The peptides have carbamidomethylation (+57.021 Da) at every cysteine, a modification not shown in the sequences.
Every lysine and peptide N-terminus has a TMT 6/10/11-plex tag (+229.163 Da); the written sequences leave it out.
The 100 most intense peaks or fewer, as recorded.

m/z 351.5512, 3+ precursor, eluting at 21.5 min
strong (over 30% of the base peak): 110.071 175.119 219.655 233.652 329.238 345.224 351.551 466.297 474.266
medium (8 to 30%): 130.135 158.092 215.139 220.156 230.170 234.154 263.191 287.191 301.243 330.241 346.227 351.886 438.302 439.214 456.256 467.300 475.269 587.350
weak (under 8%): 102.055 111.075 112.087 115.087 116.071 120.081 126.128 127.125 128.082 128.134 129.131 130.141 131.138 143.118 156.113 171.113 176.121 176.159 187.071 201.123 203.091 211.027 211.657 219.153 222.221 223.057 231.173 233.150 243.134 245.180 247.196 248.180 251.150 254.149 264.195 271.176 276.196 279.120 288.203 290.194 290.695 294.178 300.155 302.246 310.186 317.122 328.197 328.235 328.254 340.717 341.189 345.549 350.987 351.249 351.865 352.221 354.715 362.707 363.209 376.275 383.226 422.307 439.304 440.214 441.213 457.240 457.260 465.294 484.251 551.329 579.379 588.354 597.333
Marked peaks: 175.119 (y1) | 288.203 (y2) | 345.224 (y3) | 474.266 (y4) | 587.350 (y5) | 294.178 (y5^2) | 362.707 (y6^2) | 329.238 (b1) | 466.297 (b2) | 233.652 (b2^2) | 579.379 (b3) | 290.194 (b3^2) | 354.715 (b4^2) | 383.226 (b5^2) | 158.092 (y1-NH3) | 271.176 (y2-NH3) | 328.197 (y3-NH3) | 456.256 (y4-H2O) | 457.240 (y4-NH3) | 301.243 (a1) | 438.302 (a2) | 345.549 (precursor-H2O^3) | 351.551 (precursor^3) | 143.118 (internal-GI-CO) | 171.113 (internal-GI) | 187.071 (internal-EG) | 215.139 (internal-LE-CO) | 243.134 (internal-LE) | 251.150 (internal-HL) | 300.155 (internal-LEG) | 102.055 (E immonium) | 110.071 (H immonium) | 112.087 (R-NH3 immonium) | 230.170 (whole tag) | 126.128 (reporter) | 127.125 (reporter) | 128.134 (reporter) | 129.131 (reporter) | 130.135 (reporter) | 130.141 (reporter) | 131.138 (reporter) | 111.075 (H immonium iso1) | 176.121 (y1 iso1) | 231.173 (whole tag iso1) | 234.154 (b2^2 iso1) | 290.695 (b3^2 iso1) | 302.246 (a1 iso1) | 330.241 (b1 iso1) | 346.227 (y3 iso1) | 351.886 (precursor^3 iso1) | 352.221 (precursor^3 iso2) | 363.209 (y6^2 iso1) | 439.304 (a2 iso1) | 457.260 (y4-H2O iso1) | 467.300 (b2 iso1) | 475.269 (y4 iso1) | 588.354 (y5 iso1)
Candidate: VHLEGIR
Conf.: 99%
Modifications: only the fixed ones; Chemical formula: C44[13C]4H82N13[15N]O12; Calculated mass: 1051.6341 Da; Error: -2.2 ppm; Matched intensity: 80%; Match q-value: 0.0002; Measured neutral mass: 1051.632 Da; Order not shown by the fragments: none

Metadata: Organism(s): Oceanidesulfovibrio marinus. Conditions of this sample: run type: fraction series; strain: CS1; material: cells. Enzyme: trypsin. Setup: Q Exactive Plus, HCD.